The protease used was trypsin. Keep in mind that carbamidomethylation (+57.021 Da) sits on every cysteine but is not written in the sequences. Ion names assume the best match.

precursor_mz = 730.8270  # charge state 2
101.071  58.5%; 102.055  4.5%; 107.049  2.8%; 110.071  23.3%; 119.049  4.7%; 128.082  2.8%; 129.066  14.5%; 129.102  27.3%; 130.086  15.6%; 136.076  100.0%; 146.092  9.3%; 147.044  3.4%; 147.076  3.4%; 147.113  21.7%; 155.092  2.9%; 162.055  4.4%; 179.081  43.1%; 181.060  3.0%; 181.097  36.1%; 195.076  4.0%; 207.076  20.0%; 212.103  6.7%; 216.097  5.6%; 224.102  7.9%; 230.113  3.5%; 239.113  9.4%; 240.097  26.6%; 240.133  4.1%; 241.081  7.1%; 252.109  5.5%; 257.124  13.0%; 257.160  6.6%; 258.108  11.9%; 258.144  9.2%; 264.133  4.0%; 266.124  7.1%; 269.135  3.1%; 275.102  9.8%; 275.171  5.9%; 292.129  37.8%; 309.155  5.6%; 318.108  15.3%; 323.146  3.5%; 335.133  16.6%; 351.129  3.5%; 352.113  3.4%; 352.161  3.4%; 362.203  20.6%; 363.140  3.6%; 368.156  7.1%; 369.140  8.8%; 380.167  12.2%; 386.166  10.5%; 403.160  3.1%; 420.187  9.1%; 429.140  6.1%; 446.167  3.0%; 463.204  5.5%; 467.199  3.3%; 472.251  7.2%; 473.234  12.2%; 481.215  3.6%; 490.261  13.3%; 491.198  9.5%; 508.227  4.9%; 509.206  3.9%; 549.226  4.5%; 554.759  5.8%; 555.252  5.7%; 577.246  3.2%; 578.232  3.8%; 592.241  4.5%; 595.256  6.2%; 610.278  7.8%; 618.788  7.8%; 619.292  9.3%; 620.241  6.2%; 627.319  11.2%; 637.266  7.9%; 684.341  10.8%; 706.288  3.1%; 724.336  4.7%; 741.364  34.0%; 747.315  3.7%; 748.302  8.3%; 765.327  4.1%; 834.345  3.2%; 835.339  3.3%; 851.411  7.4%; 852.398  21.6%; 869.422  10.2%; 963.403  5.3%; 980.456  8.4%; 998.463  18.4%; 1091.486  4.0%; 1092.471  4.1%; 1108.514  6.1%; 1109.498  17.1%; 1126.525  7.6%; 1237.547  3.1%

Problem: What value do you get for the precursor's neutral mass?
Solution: 1459.639 Da = 2 × (m/z − 1.00728).

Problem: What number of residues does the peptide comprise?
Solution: Length: 12 residues.

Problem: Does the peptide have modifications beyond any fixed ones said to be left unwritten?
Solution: Yes, as follows: carbamylation on the N-terminus.

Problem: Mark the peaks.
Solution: imm. Y (136.076), imm. Q (101.071), a1 (179.081), y7 (741.364), y1-H2O (129.102), int QE-H2O (240.097), imm. H (110.071), y1 (147.113), y8-NH3 (852.398), y3 (362.203), b1 (207.076), y9 (998.463), y10-NH3 (1109.498), b2 (335.133), y1-NH3 (130.086), b2-NH3 (318.108), y4 (490.261), int QQ (257.124), y4-NH3 (473.234), int QGGH (380.167), int QE (258.108), y5 (627.319), y6 (684.341), int QQE (386.166), y8 (869.422), y11-H2O^2+i (619.292), y2-NH3 (258.144), y9-H2O (980.456), y11-H2O^2 (618.788), y10 (1126.525), y8-H2O (851.411), y4-H2O (472.251), int HQ (266.124), int QQE-H2O (368.156), y2-H2O (257.160), y10-H2O (1108.514), y2 (275.171), y10-H2O^2 (554.759), y10-NH3^2 (555.252), int QS (216.097), int GGH (252.109), y7-NH3 (724.336), imm. E (102.055), b4 (592.241), int HQSQ (481.215), int GHQ (323.146), int QE-CO (230.113), y11-NH3 (1237.547), b3-NH3 (446.167)

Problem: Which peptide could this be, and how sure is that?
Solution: (+43.01)-YQQEQGGHQSQK, highly likely